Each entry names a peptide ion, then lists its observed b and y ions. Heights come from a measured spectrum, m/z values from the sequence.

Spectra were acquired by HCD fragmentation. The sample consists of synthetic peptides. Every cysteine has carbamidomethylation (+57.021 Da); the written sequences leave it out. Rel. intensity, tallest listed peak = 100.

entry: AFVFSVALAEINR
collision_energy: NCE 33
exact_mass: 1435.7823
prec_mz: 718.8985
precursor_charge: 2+
mz: [175.119, 219.113, 289.162, 318.181, 402.246, 443.261, 465.250, 531.289, 552.282, 602.326, 651.350, 715.410, 722.387, 786.447, 885.515, 972.547, 1119.616, 1218.684]
intensity: [12, 74, 9, 41, 16, 1, 3, 26, 4, 56, 2, 53, 3, 100, 36, 59, 59, 12]
label: ["y1+", "b2+", "y2+", "b3+", "y3+", "y8++", "b4+", "y4+", "b5+", "y5+", "b6+", "y6+", "b7+", "y7+", "y8+", "y9+", "y10+", "y11+"]

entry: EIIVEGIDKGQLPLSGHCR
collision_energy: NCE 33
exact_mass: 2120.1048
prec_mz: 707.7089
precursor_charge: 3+
mz: [175.119, 243.134, 335.150, 356.218, 413.703, 455.286, 470.245, 472.209, 529.230, 616.262, 626.833, 684.346, 729.346, 740.888, 769.399, 826.399, 833.920, 883.454, 939.483, 939.996, 1054.578, 1067.542, 1124.563, 1182.636, 1367.685]
intensity: [13, 58, 8, 22, 28, 3, 5, 5, 12, 31, 14, 11, 19, 4, 24, 100, 36, 39, 13, 26, 5, 5, 18, 7, 6]
label: ["y1+", "b2+", "y2+", "b3+", "y7++", "b4+", "y8++", "y3+", "y4+", "y5+", "y11++", "y12++", "y6+", "y13++", "y14++", "y7+", "y15++", "y16++", "y8+", "y17++", "b10+", "y9+", "y10+", "b11+", "y12+"]

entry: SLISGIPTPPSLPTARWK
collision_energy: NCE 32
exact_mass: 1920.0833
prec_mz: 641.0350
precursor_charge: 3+
mz: [147.113, 201.123, 314.207, 333.192, 379.719, 401.239, 458.261, 489.293, 528.303, 560.330, 571.345, 576.830, 627.354, 661.378, 675.880, 732.422, 758.431, 760.933, 804.449, 860.991, 871.515, 958.547, 1055.600, 1152.652, 1253.700, 1350.753]
intensity: [2, 24, 5, 1, 2, 2, 6, 1, 5, 1, 2, 100, 5, 1, 31, 3, 10, 3, 10, 3, 2, 2, 7, 10, 1, 4]
label: ["y1+", "b2+", "b3+", "y2+", "y6++", "b4+", "b5+", "y3+", "y9++", "y4+", "b6+", "y10++", "y11++", "y5+", "y12++", "y13++", "y6+", "y14++", "y15++", "y16++", "y7+", "y8+", "y9+", "y10+", "y11+", "y12+"]

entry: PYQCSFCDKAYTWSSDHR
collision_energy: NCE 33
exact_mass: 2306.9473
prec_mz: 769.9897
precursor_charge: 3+
mz: [175.119, 261.123, 312.178, 389.182, 601.269, 787.348, 880.378, 888.396, 960.394, 1051.459, 1105.955, 1122.496, 1250.591, 1365.618, 1525.649]
intensity: [30, 30, 100, 16, 17, 31, 7, 32, 7, 39, 9, 16, 9, 8, 7]
label: ["y1+", "b2+", "y2+", "b3+", "y5+", "y6+", "y14++", "y7+", "y15++", "y8+", "y17++", "y9+", "y10+", "y11+", "y12+"]

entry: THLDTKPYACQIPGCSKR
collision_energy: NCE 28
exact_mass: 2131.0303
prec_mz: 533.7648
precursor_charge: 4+
mz: [175.119, 239.114, 352.198, 352.679, 390.246, 396.522, 439.208, 467.225, 479.564, 514.264, 522.262, 528.261, 568.273, 594.279, 594.287, 607.298, 631.982, 658.309, 670.316, 696.367, 704.351, 714.851, 718.842, 817.435]
intensity: [9, 23, 8, 42, 3, 4, 5, 9, 5, 7, 8, 18, 6, 23, 23, 14, 11, 41, 3, 4, 100, 14, 17, 4]
label: ["y1+", "b2+", "b3+", "y6++", "y3+", "b10+++", "b11+++", "b4+", "y12+++", "b9++", "y13+++", "b14+++", "b5+", "b10++", "y15+++", "y5+", "y16+++", "b11++", "y11++", "b6+", "y6+", "b12++", "y12++", "y7+"]

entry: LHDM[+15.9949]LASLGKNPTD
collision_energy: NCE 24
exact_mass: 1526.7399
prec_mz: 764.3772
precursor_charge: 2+
mz: [134.045, 251.150, 332.145, 366.177, 446.188, 598.808, 626.297, 631.305, 647.335, 697.858, 707.835, 831.421, 897.450, 902.458, 1082.566, 1196.609, 1277.604]
intensity: [7, 41, 100, 15, 19, 20, 15, 94, 16, 66, 24, 17, 28, 16, 15, 33, 29]
label: ["y1+", "b2+", "y3+", "b3+", "y4+", "b11++", "b5+", "y6+", "b12++", "b13++", "y13++", "y8+", "b8+", "y9+", "b10+", "b11+", "y12+"]

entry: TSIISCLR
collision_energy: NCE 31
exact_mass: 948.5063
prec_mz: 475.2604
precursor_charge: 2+
mz: [175.119, 189.087, 268.136, 302.171, 324.679, 381.221, 415.255, 535.266, 648.350, 761.434]
intensity: [8, 51, 4, 27, 9, 36, 13, 100, 86, 57]
label: ["y1+", "b2+", "y4++", "b3+", "y5++", "y6++", "b4+", "y4+", "y5+", "y6+"]

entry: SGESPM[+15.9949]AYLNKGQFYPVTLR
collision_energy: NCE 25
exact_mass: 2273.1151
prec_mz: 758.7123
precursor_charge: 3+
mz: [145.061, 274.103, 293.190, 361.135, 585.372, 626.287, 661.864, 690.317, 718.406, 748.435, 763.851, 799.938, 835.457, 839.324, 895.504, 908.974, 952.408, 957.501, 1001.017, 1080.584]
intensity: [15, 36, 17, 45, 53, 9, 24, 13, 30, 33, 12, 33, 16, 15, 20, 19, 15, 100, 59, 15]
label: ["b2+", "b3+", "y5++", "b4+", "y5+", "b12++", "y11++", "b13++", "y12++", "y6+", "b14++", "y13++", "y14++", "b8+", "y7+", "y15++", "b9+", "y16++", "y17++", "y9+"]

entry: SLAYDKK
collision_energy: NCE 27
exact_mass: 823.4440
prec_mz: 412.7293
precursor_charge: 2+
mz: [147.113, 201.123, 272.160, 275.208, 277.153, 312.671, 369.213, 390.235, 550.251, 553.298, 624.335, 737.419]
intensity: [4, 35, 7, 21, 1, 6, 7, 7, 2, 18, 100, 3]
label: ["y1+", "b2+", "b3+", "y2+", "y4++", "y5++", "y6++", "y3+", "b5+", "y4+", "y5+", "y6+"]

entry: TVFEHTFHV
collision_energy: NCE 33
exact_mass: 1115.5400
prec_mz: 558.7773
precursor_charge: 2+
mz: [118.086, 201.123, 255.145, 320.664, 348.192, 385.185, 402.214, 458.719, 477.234, 500.238, 503.261, 508.253, 614.293, 640.320, 715.341, 769.363, 862.409, 916.431, 999.468, 1015.500]
intensity: [8, 91, 63, 33, 10, 6, 31, 59, 10, 6, 37, 15, 8, 57, 10, 29, 8, 100, 2, 3]
label: ["y1+", "b2+", "y2+", "y5++", "b3+", "y6++", "y3+", "y7++", "b4+", "b8++", "y4+", "y8++", "b5+", "y5+", "b6+", "y6+", "b7+", "y7+", "b8+", "y8+"]